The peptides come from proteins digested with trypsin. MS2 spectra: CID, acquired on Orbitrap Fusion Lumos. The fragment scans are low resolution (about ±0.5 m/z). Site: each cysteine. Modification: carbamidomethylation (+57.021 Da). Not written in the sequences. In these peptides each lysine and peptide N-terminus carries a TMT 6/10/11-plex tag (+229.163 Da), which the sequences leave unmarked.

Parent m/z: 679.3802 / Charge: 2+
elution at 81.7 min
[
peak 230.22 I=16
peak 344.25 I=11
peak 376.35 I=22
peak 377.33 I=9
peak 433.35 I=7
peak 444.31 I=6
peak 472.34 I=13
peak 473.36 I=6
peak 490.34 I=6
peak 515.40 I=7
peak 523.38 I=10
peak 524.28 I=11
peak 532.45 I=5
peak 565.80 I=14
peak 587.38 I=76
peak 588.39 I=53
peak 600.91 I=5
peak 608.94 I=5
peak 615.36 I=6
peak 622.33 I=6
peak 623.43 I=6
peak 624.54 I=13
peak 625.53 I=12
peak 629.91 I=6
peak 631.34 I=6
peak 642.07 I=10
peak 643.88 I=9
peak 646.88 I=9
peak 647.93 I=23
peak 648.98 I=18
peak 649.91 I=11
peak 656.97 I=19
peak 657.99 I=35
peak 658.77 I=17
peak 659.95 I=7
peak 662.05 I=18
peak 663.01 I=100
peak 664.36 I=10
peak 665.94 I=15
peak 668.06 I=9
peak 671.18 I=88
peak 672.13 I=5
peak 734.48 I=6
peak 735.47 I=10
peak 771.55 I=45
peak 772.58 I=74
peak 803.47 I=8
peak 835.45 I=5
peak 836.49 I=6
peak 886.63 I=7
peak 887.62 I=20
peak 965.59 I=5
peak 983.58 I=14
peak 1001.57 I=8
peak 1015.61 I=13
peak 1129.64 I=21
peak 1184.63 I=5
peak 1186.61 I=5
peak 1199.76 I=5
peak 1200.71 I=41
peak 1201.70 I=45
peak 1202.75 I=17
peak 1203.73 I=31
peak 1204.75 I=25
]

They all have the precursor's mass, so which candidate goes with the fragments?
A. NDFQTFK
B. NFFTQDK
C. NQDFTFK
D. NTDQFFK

Candidate C, NQDFTFK.

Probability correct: 99%
Peak identities:
344.25 → b1
376.35 → y1
444.31 → a2
472.34 → b2
523.38 → y2
587.38 → b3
624.54 → y3
734.48 → b4
771.55 → y4
835.45 → b5
886.63 → y5
965.59 → b6-17